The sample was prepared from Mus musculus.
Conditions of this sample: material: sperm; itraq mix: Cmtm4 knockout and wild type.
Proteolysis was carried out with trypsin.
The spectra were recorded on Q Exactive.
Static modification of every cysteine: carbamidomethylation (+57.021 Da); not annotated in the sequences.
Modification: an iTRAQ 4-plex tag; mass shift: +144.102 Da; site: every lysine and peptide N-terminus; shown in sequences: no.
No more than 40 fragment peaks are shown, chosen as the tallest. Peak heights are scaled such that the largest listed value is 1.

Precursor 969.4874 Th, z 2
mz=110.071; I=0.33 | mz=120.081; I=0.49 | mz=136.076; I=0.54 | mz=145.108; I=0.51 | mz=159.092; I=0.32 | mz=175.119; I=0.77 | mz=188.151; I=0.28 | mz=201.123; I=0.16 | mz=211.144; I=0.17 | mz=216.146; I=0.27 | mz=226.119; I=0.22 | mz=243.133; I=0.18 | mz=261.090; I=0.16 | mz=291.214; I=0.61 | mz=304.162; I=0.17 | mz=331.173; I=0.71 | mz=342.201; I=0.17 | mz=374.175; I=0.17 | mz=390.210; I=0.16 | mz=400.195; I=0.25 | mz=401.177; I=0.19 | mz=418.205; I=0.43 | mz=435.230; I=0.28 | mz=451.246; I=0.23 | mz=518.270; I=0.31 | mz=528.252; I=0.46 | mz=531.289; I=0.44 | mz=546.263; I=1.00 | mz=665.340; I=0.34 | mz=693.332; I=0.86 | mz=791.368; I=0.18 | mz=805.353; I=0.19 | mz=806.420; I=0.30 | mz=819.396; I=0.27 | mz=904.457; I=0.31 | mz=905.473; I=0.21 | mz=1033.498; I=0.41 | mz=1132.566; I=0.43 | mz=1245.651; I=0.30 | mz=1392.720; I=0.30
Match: ADSQFLVEIMEINER, 99%
Precursor mass error: -4.3 ppm
Backbone bonds with an ion: 12 of 14
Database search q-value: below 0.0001
Residues whose order the peaks leave open: M10-E11, I12-N13
Assignments: b4 at 546.26 | b5 at 693.33 | y1 at 175.12 | b2 at 331.17 | cleaved tag at 145.11 | immonium F at 120.08 | b4-H2O at 528.25 | y4 at 531.29 | y9 at 1132.57 | b3 at 418.21 | y8 at 1033.50 | a5 at 665.34 | a4 at 518.27 | y7 at 904.46 | y10 at 1245.65 | y11 at 1392.72 | b6 at 806.42 | a1 at 188.15 | b1 at 216.15 | b3-H2O at 400.20 | y3-NH3 at 401.18 | int. EI at 243.13 | y6 at 791.37 | int. LVE at 342.20 | int. EIM at 374.18 | y2 at 304.16 | int. ME at 261.09 | a3 at 390.21